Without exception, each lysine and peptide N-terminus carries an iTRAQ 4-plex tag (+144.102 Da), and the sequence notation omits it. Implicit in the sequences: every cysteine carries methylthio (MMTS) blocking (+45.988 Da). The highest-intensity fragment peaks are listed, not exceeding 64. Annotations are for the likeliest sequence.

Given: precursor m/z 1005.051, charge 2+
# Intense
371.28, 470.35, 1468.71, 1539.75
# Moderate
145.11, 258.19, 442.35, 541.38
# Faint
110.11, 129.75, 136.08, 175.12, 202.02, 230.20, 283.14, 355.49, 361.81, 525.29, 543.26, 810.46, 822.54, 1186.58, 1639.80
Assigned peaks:
ion	m/z
y1	175.12
y4	525.29
y7	810.46
y10	1186.58
y13	1468.71
y14	1539.75
b1	258.19
b2	371.28
b3	470.35
b4	541.38
a1	230.20
a3	442.35
whole tag	145.11
Match: LLVAPGQCNLATIHNVR
Confidence: 99%
Modifications: only the fixed ones
Theoretical neutral mass: 2008.0832 Da
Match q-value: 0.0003
Measured neutral mass: 2008.087 Da

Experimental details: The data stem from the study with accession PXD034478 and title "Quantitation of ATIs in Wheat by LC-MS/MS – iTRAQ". Species listed for the study: Triticum aestivum and Triticum turgidum subsp. durum. The protein sample was treated with trypsin for digestion. Instrument of acquisition: Q Exactive HF.